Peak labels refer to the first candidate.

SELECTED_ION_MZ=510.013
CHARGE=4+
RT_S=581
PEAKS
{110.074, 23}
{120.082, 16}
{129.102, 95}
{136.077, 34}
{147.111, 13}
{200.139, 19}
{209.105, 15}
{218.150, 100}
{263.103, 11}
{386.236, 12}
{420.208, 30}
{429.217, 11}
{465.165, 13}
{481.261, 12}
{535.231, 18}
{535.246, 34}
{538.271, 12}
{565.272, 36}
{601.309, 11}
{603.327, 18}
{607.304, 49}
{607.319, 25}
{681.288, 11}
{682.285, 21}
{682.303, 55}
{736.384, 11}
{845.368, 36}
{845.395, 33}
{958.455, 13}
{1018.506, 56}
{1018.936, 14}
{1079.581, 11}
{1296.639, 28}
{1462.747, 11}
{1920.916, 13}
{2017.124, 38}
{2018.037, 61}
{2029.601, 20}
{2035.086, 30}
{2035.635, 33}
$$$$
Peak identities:
147.111,y1
218.150,y2
420.208,y4
535.231,y5
682.303,y6
845.368,y7
958.455,y8
736.384,y13++
603.327,y16+++
481.261,y17++++
429.217,b4
1079.581,b10
607.304,b16+++
129.102,y1-H2O
200.139,y2-H2O
209.105,int. AH
263.103,int. FD
386.236,int. SGKI
465.165,int. FDSD
110.074,immonium H
120.082,immonium F
136.077,immonium Y
Match: DNKAHSGKIKIYFDSDAK
Assignment confidence: 99%
Close rivals: none
Modified residues: none; Formula: C90H141N25O29; Monoisotopic mass: 2036.0327 Da; Explained intensity: 56%; Bond coverage: 11 of 17; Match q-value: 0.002; Protein's organism: Homo sapiens; Precursor neutral mass: 2036.023 Da; Residues the ladder does not order: K3-A4, S6-K10, S15-D16

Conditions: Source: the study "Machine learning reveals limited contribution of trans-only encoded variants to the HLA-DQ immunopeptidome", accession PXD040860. The sample under study is from Homo sapiens. Conditions of this sample: run type: fraction series; strain: IHW09004; material: HLA-homozygous B lymphoblastoid cells; medium: RPMI with 15% fetal bovine serum and sodium pyruvate; extract: HLA-DQ-bound peptides (SPVL3 antibody affinity eluate); fraction: RP-HPLC fraction 18. Digestion protocol: none (no protease). Recorded on TripleTOF 5600.